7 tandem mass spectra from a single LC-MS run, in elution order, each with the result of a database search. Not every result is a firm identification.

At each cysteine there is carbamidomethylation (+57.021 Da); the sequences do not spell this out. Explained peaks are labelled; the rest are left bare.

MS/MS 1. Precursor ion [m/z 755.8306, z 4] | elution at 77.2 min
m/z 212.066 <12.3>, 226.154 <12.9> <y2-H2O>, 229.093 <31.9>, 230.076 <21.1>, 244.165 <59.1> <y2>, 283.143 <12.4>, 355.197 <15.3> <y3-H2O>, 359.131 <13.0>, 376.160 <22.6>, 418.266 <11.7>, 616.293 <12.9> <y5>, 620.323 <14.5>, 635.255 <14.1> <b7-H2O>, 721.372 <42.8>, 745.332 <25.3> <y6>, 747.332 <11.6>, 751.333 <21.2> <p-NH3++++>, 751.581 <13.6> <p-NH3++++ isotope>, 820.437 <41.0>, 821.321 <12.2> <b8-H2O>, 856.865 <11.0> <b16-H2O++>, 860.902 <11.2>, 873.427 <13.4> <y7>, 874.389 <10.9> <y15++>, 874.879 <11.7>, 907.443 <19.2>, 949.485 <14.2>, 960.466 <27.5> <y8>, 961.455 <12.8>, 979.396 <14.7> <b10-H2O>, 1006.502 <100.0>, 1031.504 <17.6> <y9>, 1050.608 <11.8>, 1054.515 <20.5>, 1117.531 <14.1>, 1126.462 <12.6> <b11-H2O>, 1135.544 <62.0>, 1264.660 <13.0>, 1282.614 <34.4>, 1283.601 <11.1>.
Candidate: EGSGAHNWGTFKDDLDEEASKENEEPK at M+1
ID confidence: medium
Competing matches: EGSGAHN[Deamidated]WGTFKDDLDEEASKENEEPK [very low]

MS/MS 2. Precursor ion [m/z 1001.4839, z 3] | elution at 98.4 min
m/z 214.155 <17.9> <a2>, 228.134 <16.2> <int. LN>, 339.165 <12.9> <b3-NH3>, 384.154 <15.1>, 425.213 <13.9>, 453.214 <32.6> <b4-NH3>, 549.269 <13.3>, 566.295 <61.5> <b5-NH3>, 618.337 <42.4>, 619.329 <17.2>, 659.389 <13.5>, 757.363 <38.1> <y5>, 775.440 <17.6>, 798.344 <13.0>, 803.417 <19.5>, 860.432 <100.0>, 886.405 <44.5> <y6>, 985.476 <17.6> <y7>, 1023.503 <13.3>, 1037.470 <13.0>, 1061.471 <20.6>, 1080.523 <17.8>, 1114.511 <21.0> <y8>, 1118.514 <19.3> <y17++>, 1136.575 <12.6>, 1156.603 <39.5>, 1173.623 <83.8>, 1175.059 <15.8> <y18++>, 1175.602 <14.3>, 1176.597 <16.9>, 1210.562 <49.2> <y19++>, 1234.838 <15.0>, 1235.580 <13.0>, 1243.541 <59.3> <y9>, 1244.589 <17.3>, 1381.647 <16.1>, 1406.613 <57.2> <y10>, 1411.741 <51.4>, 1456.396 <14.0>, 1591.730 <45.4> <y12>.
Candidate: QLNNLALLCQN[Deamidated]QGKYEEVEQYYQR
ID confidence: very low
Competing matches: QLNNLALLCQ[Deamidated]NQGKYEEVEQYYQR [very low]; QLNNLALLCQNQ[Deamidated]GKYEEVEQYYQR [very low]

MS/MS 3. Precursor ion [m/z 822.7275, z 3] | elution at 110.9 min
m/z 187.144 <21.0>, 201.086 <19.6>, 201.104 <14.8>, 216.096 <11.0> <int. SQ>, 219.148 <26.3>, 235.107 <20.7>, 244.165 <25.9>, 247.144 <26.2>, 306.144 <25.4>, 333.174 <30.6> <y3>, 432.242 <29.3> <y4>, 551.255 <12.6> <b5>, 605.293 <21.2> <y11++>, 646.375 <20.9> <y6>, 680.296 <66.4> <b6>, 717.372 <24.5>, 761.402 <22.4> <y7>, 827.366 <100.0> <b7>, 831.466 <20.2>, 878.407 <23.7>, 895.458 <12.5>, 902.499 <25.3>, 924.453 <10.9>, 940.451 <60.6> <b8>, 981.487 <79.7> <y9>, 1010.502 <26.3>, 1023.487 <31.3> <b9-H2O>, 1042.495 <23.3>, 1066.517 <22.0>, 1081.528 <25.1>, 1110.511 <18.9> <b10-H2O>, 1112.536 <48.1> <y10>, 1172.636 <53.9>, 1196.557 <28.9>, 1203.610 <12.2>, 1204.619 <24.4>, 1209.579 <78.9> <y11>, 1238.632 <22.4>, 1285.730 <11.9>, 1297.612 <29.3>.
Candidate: DANIHEFITSQPMGYDTIVGEK at M+1
ID confidence: high
PTMs: none
Chemical formula: C108H165N27O37S
Species: Mytilus edulis
Order taken from the database: D1-H5, T9-Q11, G14-Y15, T17-I18, G20-K22

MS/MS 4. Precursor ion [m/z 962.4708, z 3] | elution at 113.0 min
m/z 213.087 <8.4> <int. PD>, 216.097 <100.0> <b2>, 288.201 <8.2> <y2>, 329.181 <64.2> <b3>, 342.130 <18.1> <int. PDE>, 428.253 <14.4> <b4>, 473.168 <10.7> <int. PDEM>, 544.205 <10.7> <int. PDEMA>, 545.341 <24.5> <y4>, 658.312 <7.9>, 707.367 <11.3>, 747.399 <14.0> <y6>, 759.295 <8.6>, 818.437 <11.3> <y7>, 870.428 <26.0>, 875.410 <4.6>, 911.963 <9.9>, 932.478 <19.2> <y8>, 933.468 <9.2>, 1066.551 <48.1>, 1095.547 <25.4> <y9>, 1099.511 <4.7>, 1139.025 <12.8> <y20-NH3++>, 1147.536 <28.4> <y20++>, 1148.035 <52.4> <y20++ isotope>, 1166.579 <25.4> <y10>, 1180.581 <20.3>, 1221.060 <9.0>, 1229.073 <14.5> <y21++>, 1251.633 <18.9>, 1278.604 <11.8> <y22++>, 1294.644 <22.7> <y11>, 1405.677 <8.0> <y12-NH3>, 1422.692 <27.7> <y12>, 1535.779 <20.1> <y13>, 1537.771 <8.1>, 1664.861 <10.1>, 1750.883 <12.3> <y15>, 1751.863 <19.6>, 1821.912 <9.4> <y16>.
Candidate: TNIVYPDEMASQLQQAYNASDKEIR at M+1
ID confidence: high
PTMs: none
Chemical formula: C123H194N34O44S
Species: Mytilus edulis
Order taken from the database: T1-N2, P6-M9, S11-Q12, S20-D21, K22-E23, I24-R25

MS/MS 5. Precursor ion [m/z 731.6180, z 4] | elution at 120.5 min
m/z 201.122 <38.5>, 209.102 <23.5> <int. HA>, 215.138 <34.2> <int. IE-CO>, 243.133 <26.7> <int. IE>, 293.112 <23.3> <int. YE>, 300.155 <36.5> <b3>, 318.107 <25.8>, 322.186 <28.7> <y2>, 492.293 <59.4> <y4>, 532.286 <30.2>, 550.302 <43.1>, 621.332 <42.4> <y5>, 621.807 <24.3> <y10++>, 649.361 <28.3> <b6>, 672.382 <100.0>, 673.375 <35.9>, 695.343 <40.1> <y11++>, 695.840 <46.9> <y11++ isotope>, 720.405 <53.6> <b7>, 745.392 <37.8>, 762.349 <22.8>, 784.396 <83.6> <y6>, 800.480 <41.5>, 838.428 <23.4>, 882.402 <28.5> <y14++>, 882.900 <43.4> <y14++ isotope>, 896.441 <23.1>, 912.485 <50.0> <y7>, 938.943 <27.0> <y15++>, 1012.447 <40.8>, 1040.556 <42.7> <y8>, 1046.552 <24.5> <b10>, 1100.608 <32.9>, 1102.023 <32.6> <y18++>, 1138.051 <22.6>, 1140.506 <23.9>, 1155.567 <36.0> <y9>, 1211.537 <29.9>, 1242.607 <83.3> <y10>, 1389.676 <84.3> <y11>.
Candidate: GIEVIHAPTQLDCVFSDQKYEGIFR at M+1
ID confidence: high
PTMs: only the fixed ones
Chemical formula: C131H200N34O40S
Species: Mytilus edulis
Order taken from the database: G1-E3, V4-H6, P8-Q10, D12-V14, G22-I23, F24-R25

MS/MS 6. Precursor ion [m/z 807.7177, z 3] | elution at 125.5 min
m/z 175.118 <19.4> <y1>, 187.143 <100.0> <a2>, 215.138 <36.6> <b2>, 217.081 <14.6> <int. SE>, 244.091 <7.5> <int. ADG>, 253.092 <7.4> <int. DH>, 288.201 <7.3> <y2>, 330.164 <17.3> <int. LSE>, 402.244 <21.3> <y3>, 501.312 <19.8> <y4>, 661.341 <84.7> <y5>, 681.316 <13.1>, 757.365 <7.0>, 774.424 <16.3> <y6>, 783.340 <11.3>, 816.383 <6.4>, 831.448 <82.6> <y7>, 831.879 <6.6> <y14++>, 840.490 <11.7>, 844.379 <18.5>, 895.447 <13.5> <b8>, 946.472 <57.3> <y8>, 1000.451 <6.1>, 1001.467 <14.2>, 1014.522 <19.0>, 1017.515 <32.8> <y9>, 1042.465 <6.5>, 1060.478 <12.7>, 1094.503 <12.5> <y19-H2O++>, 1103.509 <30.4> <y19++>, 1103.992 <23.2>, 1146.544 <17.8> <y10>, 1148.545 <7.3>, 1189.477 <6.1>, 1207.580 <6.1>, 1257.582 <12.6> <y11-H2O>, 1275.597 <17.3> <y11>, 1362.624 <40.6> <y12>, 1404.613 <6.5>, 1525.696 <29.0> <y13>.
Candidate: TLSELVDHYSEEADGLCVNLR at M+1
ID confidence: high
PTMs: only the fixed ones
Chemical formula: C102H162N28O38S
Species: Mytilus edulis
Order taken from the database: T1-L2, S3-D7

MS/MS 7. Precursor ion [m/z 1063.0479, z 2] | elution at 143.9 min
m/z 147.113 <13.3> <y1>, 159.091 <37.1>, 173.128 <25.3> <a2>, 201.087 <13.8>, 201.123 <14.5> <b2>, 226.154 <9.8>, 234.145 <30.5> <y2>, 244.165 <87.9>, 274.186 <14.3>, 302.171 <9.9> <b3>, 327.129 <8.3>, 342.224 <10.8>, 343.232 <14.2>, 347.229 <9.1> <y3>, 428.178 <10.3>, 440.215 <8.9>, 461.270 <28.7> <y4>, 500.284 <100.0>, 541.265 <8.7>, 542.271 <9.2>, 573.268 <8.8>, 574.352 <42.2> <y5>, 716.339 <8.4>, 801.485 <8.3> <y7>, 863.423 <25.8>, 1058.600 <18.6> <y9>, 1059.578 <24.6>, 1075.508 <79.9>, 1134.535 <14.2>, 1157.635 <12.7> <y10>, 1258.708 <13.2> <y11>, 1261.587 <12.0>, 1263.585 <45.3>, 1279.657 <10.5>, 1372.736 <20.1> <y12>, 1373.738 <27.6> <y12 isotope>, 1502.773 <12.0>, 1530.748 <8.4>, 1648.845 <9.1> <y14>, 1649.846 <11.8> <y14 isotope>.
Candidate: SLTSSFENTVEQNILNLSK at M+1
ID confidence: fairly high
Competing matches: SLTSSFEN[Deamidated]TVEQNILNLSK [very low]
PTMs: none
Chemical formula: C91H150N24O34
Order taken from the database: S1-L2, F6-E7, E11-Q12, N13-I14

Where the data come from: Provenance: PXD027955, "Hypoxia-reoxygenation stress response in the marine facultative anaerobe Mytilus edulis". organism=Mytilus edulis. Experimental condition: material: digestive gland mitochondria; extract: phosphoprotein enrichment; treatment: hypoxia-reoxygenation (10 min anoxia, 15 min reoxygenation). The peptides result from digestion with trypsin. The mass spectrometer was Q Exactive.